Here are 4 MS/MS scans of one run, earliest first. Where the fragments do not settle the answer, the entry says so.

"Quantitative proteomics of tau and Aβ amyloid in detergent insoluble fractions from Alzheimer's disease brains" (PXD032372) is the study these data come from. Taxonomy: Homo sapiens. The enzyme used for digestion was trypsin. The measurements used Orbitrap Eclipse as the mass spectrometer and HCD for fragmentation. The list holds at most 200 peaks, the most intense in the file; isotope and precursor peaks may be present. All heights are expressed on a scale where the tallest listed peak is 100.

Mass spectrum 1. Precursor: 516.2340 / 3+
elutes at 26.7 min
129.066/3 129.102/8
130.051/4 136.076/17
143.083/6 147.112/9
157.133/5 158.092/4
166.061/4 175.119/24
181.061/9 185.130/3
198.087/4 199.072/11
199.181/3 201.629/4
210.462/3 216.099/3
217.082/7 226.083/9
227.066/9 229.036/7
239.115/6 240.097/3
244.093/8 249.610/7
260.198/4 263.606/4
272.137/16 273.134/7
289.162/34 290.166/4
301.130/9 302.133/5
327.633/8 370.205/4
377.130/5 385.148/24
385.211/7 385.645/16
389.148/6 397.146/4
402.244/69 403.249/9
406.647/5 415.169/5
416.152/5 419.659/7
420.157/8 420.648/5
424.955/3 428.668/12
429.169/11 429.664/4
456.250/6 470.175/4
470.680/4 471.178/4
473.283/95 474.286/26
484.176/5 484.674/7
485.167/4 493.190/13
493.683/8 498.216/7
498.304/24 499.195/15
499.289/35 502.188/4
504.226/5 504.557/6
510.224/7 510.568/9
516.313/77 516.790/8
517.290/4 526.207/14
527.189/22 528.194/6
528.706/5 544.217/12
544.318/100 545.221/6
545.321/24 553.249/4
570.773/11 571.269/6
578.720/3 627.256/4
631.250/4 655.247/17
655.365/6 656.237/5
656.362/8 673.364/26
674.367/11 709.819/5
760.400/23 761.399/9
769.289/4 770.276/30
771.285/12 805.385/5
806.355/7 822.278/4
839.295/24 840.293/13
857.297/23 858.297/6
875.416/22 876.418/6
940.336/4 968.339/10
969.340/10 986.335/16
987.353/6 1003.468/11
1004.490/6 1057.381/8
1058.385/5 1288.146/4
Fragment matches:
175.119  y_1 +R
289.162  y_2 +N
402.244  y_3 +I
201.629  y_3^2
473.283  y_4 +A
544.318  y_5 +A
673.364  y_6 +E
760.400  y_7 +S
875.416  y_8 +D
1003.468  y_9 +Q
570.773  y_10^2 +H
709.819  y_12^2 +N(+0.98)Y
244.093  b_2 +QN(+0.98)
544.217  b_4 +YH
502.188  b_8^2
158.092  y_1-NH3
272.137  y_2-NH3
456.250  y_4-NH3
226.083  b_2-H2O
227.066  b_2-NH3
389.148  b_3-H2O
526.207  b_4-H2O
527.189  b_4-NH3
263.606  b_4-H2O^2
655.247  b_5-NH3
327.633  b_5-H2O^2
769.289  b_6-H2O
770.276  b_6-NH3
385.148  b_6-H2O^2
385.645  b_6-NH3^2
857.297  b_7-NH3
428.668  b_7-H2O^2
986.335  b_8-NH3
493.190  b_8-H2O^2
493.683  b_8-NH3^2
1057.381  b_9-NH3
528.706  b_9-H2O^2
216.099  a_2
510.224  prec-H2O^3
143.083  int AA
157.133  int AI-CO
185.130  int AI
199.072  int SE-H2O
217.082  int SE
273.134  int YH-CO
301.130  int YH
136.076  immonium Y
290.166  y_2 isotope
403.249  y_3 isotope
429.169  b_7-H2O^2 isotope
474.286  y_4 isotope
528.194  b_4-NH3 isotope
545.221  b_4 isotope
545.321  y_5 isotope
674.367  y_6 isotope
761.399  y_7 isotope
771.285  b_6-NH3 isotope
858.297  b_7-NH3 isotope
876.418  y_8 isotope
1058.385  b_9-NH3 isotope
Top candidate: QN(+0.98)YHQDSEAAINR
Probability correct: 99%
PTMs: deamidation on N2
Formula: C63H95N21O25
Matched intensity: 65%
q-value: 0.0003
From protein: Ferritin heavy chain (FTH1, P02794)
Position in protein: 11-23
Species: Homo sapiens

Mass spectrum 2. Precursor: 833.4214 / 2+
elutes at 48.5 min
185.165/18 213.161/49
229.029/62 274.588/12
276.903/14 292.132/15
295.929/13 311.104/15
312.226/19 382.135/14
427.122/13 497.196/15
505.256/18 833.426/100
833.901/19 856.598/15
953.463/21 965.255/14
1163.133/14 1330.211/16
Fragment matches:
505.256  y_4
953.463  y_8
213.161  b_2 +VL
312.226  b_3 +V
185.165  a_2
833.426  prec^2
Top candidate: VLVANSESTLM(+15.99)QTEK
Probability correct: 85%
PTMs: oxidation on M11
Formula: C69H120N18O27S
Matched intensity: 47%
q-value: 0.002
From protein: Mitofusin-2 (MFN2, O95140)
Position in protein: 224-238
Species: Homo sapiens
Cleavage: one end was not made by the enzyme

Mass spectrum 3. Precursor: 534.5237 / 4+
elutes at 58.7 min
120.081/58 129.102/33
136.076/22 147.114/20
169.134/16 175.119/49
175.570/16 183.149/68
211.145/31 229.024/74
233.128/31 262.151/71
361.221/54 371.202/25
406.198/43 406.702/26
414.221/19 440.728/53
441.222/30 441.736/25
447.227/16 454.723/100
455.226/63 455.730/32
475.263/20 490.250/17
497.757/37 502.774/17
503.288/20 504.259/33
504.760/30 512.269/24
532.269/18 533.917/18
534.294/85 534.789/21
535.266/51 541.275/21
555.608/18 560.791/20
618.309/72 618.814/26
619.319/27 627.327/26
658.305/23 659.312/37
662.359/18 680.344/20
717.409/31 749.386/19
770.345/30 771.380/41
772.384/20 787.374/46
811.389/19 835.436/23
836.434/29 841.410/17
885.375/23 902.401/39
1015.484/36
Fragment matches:
175.119  y_1 +R
262.151  y_2 +S
361.221  y_3 +V
475.263  y_4 +N
659.312  y_6 +N(-17.03)S
787.374  y_7 +Q
902.401  y_8 +D
1015.484  y_9 +L
555.608  y_14^3
211.145  b_2 +IP
771.380  b_6
770.345  y_7-NH3
885.375  y_8-NH3
183.149  a_2
811.389  int PYHYIH
136.076  immonium Y
772.384  b_6 isotope
Top candidate: IPPYHYIHVLDQN(-17.03)SNVSR
Probability correct: 65%
Not ruled out: IPPYHYIHVLDQNSN(-17.03)VSR - 5%

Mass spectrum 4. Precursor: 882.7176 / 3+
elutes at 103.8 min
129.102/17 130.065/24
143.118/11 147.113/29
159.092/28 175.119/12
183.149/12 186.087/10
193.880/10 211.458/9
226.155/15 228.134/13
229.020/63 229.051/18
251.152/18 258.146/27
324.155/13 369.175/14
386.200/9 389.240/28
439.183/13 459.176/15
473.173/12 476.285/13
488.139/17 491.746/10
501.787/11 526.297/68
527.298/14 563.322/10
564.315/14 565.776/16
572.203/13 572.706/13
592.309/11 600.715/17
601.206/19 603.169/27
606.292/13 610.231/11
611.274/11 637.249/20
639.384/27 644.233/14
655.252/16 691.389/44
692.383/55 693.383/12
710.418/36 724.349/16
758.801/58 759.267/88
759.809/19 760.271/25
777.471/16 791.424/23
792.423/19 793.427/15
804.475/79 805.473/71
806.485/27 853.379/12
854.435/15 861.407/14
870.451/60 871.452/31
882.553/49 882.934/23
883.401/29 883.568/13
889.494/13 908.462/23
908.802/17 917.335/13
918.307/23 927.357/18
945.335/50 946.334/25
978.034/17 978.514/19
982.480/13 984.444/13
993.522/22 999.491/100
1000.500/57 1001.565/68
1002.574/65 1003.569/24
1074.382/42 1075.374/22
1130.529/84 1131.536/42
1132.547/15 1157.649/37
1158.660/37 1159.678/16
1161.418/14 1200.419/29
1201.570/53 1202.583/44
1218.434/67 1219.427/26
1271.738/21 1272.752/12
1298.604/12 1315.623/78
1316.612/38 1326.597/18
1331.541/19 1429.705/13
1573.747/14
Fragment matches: -
Top candidate: no confident match